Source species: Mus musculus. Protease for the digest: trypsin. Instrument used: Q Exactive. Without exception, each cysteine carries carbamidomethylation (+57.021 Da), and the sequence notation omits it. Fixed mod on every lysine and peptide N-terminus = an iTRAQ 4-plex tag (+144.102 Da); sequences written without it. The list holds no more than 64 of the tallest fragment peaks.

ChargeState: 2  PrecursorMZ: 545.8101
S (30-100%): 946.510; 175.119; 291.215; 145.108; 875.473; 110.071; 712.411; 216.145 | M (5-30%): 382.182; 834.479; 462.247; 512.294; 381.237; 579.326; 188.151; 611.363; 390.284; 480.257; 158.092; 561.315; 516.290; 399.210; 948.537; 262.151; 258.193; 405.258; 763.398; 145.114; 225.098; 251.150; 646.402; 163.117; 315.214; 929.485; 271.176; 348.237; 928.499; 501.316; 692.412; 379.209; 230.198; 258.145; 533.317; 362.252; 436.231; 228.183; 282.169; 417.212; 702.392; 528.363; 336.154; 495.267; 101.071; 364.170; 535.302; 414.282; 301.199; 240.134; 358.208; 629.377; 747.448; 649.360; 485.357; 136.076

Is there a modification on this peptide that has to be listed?
Negative.

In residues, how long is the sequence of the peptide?
Peptide length = 8 residues.

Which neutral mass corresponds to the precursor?
The expression (m/z − 1.00728) × 2 evaluates to 1089.606 Da.

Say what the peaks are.
175.119	y1
262.151	y2
399.210	y3
512.294	y4
611.363	y5
712.411	y6
875.473	y7
216.145	b1
379.209	b2
480.257	b3
579.326	b4
692.412	b5
158.092	y1-17
382.182	y3-17
495.267	y4-17
462.247	b3-18
561.315	b4-18
188.151	a1
225.098	internal-HS
251.150	internal-IH
110.071	H immonium
136.076	Y immonium
145.108	cleaved tag

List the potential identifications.
AYTVIHSR - 99%

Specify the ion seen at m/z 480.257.
m/z 480.257 corresponds to b3, i.e. the first 3 residues (AYT), charge 1+.

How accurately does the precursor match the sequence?
Error +0.3 ppm vs. calculated m/z 545.8099.

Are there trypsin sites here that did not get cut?
None present.